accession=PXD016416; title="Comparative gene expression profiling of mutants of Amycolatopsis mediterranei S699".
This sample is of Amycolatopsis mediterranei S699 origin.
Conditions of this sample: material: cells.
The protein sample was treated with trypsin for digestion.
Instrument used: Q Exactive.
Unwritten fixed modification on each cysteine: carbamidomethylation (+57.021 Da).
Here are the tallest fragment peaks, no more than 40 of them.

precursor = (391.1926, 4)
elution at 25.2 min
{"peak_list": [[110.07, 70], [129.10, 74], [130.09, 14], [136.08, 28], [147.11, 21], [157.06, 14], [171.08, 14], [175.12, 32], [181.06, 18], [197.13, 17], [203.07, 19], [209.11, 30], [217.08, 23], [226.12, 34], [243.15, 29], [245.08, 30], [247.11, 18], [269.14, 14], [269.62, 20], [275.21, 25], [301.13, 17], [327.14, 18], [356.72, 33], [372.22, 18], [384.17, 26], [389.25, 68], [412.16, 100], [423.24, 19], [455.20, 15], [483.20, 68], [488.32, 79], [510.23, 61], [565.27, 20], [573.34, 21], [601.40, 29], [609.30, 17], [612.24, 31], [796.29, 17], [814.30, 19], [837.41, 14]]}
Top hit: EYHAESDELVNKK
Estimated probability: 99%
Modifications: none; Monoisotopic mass: 1560.7420 Da; Error: -0.5 ppm; Organism: Amycolatopsis mediterranei
What each peak is: 110.07 immonium H; 129.10 y1-H2O; 130.09 y1-NH3; 136.08 immonium Y; 147.11 y1; 203.07 int. SD; 217.08 int. ES; 243.15 int. NK; 245.08 int. DE; 275.21 y2; 301.13 int. YH; 356.72 y6-H2O++; 372.22 y3-NH3; 389.25 y3; 412.16 b3-H2O; 423.24 y7++; 483.20 b4-H2O; 488.32 y4; 601.40 y5; 612.24 b5-H2O; 814.30 b7-H2O
Probably co-isolated: AAGHEVVGYDR/3 at m/z 391.86, with 175.12 y1; 510.23 y4; 565.27 b6; 609.30 y5; 837.41 y7